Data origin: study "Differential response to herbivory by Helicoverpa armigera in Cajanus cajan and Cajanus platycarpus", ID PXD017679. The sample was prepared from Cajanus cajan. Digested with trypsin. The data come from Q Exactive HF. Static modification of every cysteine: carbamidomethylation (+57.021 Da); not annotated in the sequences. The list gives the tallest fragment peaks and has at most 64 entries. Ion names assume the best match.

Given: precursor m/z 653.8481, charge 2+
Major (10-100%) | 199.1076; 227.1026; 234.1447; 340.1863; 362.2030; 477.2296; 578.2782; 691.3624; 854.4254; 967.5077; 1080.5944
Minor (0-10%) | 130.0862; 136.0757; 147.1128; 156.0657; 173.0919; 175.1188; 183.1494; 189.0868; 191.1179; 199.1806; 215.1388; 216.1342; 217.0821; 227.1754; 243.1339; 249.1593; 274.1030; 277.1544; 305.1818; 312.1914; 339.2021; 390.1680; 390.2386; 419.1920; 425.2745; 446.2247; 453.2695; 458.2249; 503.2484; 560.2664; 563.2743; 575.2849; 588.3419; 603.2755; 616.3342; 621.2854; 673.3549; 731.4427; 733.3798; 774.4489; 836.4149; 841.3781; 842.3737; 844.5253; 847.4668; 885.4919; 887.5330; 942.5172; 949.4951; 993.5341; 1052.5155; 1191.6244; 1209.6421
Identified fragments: 147.1128 = y1 +K | 234.1447 = y2 +S | 305.1818 = y3 +A | 362.2030 = y4 +G | 477.2296 = y5 +D | 578.2782 = y6 +T | 691.3624 = y7 +L | 854.4254 = y8 +Y | 967.5077 = y9 +I | 1080.5944 = y10 +L | 1209.6421 = y11 +E | 227.1026 = b2 +PE | 340.1863 = b3 +L | 453.2695 = b4 +I | 616.3342 = b5 +Y | 130.0862 = y1-NH3 | 216.1342 = y2-H2O | 560.2664 = y6-H2O | 673.3549 = y7-H2O | 836.4149 = y8-H2O | 949.4951 = y9-H2O | 1191.6244 = y11-H2O | 199.1076 = a2 | 312.1914 = a3 | 425.2745 = a4 | 588.3419 = a5 | 189.0868 = internal TD-CO | 199.1806 = internal LI-CO | 215.1388 = internal LT | 217.0821 = internal TD | 227.1754 = internal LI | 243.1339 = internal EL | 249.1593 = internal IY-CO | 274.1030 = internal TDG | 277.1544 = internal IY | 390.2386 = internal LIY | 136.0757 = imm(Y)
Proposed peptide: PELIYLTDGASK
P(correct): 99%
Alternative assignments: none
Molecular formula: C59H95N13O20
Calculated monoisotopic mass: 1305.6816 Da
Matched intensity: 86%
Bond coverage: 11 of 11
Protein: Alanine aminotransferase 2 (KK1_012566, A0A151TGW4)
Measured neutral mass: 1305.682 Da
Peptide ends: one end was not made by the enzyme
Stretches of unproven order: none